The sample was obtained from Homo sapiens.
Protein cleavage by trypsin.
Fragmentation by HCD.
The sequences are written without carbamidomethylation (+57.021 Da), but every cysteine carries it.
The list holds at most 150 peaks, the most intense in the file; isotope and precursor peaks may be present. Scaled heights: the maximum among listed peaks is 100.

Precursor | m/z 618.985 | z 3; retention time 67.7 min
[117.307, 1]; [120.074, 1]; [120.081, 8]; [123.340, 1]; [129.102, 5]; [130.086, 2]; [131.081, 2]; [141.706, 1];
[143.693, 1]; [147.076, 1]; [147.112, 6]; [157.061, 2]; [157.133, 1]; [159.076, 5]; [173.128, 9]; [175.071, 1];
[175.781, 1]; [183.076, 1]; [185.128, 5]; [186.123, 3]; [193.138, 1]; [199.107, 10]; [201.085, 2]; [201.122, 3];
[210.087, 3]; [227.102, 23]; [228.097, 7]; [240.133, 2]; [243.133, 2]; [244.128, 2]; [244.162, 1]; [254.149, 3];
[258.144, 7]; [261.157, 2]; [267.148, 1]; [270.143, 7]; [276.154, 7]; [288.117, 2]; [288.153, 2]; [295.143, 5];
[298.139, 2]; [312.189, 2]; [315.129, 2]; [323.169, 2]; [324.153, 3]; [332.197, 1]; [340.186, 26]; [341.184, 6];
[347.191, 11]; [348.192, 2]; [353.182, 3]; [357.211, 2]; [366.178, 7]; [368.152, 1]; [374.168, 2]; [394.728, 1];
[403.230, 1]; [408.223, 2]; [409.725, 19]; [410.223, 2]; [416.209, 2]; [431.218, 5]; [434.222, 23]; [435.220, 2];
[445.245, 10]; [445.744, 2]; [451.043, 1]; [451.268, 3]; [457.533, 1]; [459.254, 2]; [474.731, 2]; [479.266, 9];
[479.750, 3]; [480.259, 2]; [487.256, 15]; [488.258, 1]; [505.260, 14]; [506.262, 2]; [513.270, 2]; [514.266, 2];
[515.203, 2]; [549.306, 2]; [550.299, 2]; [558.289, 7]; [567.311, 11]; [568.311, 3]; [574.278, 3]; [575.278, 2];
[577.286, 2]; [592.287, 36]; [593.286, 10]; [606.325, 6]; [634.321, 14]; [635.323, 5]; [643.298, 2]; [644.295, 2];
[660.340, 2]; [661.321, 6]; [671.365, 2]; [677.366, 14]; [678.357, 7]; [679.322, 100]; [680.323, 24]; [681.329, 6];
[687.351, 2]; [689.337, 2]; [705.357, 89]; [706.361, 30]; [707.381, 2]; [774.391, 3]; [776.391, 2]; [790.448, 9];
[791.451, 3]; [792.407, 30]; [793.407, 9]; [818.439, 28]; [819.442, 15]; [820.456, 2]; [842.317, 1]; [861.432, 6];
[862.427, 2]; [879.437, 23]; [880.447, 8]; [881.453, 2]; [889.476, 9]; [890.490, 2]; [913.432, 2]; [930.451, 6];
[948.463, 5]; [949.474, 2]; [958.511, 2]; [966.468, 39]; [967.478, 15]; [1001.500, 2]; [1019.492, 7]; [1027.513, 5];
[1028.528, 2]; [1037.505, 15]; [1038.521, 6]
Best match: PEIFFALASSLSSASAEK [99%]
Chemical formula: C84H131N19O28
Theoretical neutral mass: 1853.9411 Da
Source protein: Interleukin-37 (IL37, Q9NZH6)
Neutral mass: 1853.933 Da
Peak labels: 679.32 [y7], 705.36 [b6], 966.47 [y10], 592.29 [y6], 792.41 [y8], 706.36 [b6 isotope], 818.44 [b7], 340.19 [b3], 680.32 [y7 isotope], 227.10 [b2], 879.44 [y9], 434.22 [y4], 819.44 [b7 isotope], 967.48 [y10 isotope], 487.26 [b4], 1037.51 [y11], 634.32 [b5], 677.37 [a6], 505.26 [y5], 347.19 [y3], 199.11 [a2], 593.29 [y6 isotope], 479.27 [internal IFFA], 790.45 [a7], 173.13 [internal SL-CO], 889.48 [b8], 793.41 [y8 isotope], 880.45 [y9 isotope], 120.08 [F immonium], 258.14 [y2-H2O], 366.18 [internal FFA], 1019.49 [y11-H2O], 276.15 [y2], 270.14 [internal SSL-H2O], 147.11 [y1], 861.43 [y9-H2O], 606.33 [a5], 681.33 [y7 2nd isotope], 185.13 [internal AL], 431.22 [y9-H2O++], 635.32 [b5 isotope], 129.10 [y1-H2O], 948.46 [y10-H2O], 159.08 [internal AS], 295.14 [internal FF], 574.28 [y6-H2O], 201.12 [internal SL], 774.39 [y8-H2O], 791.45 [a7 isotope], 474.73 [y10-H2O++], 408.22 [internal IFF], 130.09 [y1-NH3], 244.13 [y5-H2O++], 881.45 [y9 2nd isotope], 261.16 [internal IF], 131.08 [internal AS-CO], 201.09 [internal AE], 949.47 [y10-H2O isotope], 312.19 [a3], 687.35 [b6-H2O], 416.21 [y4-H2O], 157.06 [internal SS-H2O], 288.12 [internal SAE], 862.43 [y9-H2O isotope], 575.28 [y6-H2O isotope], 348.19 [y3 isotope], 288.15 [internal SSL], 243.13 [internal EI], 506.26 [y5 isotope], 488.26 [b4 isotope], 147.08 [internal SS-CO], 403.23 [internal FALA], 267.15 [internal FF-CO], 332.20 [internal FAL], 175.07 [internal SS], 183.08 [internal AE-H2O], 157.13 [internal AL-CO]